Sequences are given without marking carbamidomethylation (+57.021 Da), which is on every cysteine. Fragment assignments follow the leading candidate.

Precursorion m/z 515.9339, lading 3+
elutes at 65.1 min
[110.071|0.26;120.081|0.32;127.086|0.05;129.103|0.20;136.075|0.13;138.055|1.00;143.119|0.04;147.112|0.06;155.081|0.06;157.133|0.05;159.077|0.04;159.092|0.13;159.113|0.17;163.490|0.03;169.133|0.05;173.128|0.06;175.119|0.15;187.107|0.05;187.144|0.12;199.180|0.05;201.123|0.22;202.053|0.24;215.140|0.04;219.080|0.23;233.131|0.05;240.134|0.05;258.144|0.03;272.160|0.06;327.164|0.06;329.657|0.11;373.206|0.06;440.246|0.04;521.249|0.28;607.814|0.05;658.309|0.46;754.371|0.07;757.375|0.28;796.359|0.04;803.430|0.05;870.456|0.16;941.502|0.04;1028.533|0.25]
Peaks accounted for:
ion	m/z
immonium H	110.07
b2-CH4SO	155.08
y1	175.12
b2	219.08
internal VSA-H2O	240.13
internal VSA	258.14
internal SAL	272.16
y5²⁺	329.66
y4	521.25
y11²⁺	607.81
y5	658.31
y6	757.38
y7	870.46
y8	941.50
y9	1028.53
Call: AM[Oxidation]LSVSALVHSVCR
Certainty: 99%
Mods: oxidation on M2 | Chemical formula: C64H112N20O20S2 | Monoisotopic mass: 1544.7803 Da | Error: -0.3 ppm | Explained intensity: 42% | Bond coverage: 9 of 13 | Neutral mass: 1544.780 Da

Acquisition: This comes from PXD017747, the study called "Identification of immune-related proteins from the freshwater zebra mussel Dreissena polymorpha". The origin of the sample is Dreissena polymorpha. Digest: trypsin. The mass spectrometer used for acquisition was Q Exactive HF.